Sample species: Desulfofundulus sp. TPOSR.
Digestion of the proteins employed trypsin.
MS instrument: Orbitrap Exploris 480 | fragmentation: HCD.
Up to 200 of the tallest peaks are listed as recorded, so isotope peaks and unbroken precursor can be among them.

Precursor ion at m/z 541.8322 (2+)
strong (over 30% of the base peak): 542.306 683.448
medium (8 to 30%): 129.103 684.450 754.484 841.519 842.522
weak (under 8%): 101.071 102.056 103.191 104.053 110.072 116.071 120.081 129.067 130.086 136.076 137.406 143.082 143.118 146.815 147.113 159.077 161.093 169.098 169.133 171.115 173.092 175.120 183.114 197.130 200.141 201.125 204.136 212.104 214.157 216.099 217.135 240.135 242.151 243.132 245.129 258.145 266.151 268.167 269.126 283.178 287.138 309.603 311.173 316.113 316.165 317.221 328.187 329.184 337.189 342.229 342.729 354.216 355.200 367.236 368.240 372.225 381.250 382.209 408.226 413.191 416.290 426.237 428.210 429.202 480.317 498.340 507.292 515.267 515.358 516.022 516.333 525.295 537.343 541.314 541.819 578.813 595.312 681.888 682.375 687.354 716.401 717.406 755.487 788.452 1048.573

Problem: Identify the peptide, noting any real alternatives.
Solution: AGISAPAVVLGK (confident, 99%)

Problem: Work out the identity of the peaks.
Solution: 101.071 a2, 129.067 b2, 129.103 y1-H2O, 130.086 y1-NH3, 143.118 internal GI-CO, 147.113 y1, 159.077 internal SA, 169.098 internal AP, 171.115 internal GI, 183.114 internal IS-H2O, 201.125 internal IS, 204.136 y2, 214.157 a3, 240.135 internal APA, 242.151 b3, 258.145 internal GIS, 268.167 internal PAV, 311.173 b4-H2O, 317.221 y3, 329.184 b4, 342.229 y7++, 342.729 y7++ iso1, 367.236 internal PAVV, 368.240 internal PAVV iso1, 382.209 b5-H2O, 416.290 y4, 515.358 y5, 537.343 internal PAVVLG, 683.448 y7, 684.450 y7 iso1, 754.484 y8, 755.487 y8 iso1, 841.519 y9, 842.522 y9 iso1